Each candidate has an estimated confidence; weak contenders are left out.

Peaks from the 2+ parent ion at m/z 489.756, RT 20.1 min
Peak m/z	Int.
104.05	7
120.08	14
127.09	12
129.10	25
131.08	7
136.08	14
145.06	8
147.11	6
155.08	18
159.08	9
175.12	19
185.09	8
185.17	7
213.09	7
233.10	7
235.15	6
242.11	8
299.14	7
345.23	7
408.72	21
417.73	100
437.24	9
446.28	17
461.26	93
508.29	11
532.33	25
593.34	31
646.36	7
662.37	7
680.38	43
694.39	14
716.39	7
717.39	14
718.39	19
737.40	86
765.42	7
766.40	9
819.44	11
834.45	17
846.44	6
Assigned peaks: 175.12 -> y1; 345.23 -> y3; 446.28 -> y4; 593.34 -> y5; 680.38 -> y6; 737.40 -> y7; 834.45 -> y8; 417.73 -> y8 2+; 145.06 -> b2; 242.11 -> b3; 299.14 -> b4; 662.37 -> y6-H2O; 408.72 -> y8-H2O 2+; 437.24 -> y9-H2O 2+; 127.09 -> int. GP-CO; 131.08 -> int. TG-CO; 155.08 -> int. GP; 159.08 -> int. TG; 120.08 -> imm(F)
Top candidate: SGPGSFTGLR (firm, 99%)
Molecular formula: C42H67N13O14
Calculated mass: 977.4930 Da
Matched intensity: 59%
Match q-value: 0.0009
Neutral mass: 977.497 Da

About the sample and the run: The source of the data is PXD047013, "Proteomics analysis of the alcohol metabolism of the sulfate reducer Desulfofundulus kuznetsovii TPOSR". The sample derives from Desulfofundulus sp. TPOSR. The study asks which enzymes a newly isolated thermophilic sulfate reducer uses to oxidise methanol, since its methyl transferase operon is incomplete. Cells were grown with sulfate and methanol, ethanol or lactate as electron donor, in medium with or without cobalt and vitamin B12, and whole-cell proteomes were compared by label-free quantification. The digestion used trypsin. Spectra from Orbitrap Exploris 480, fragmentation method HCD.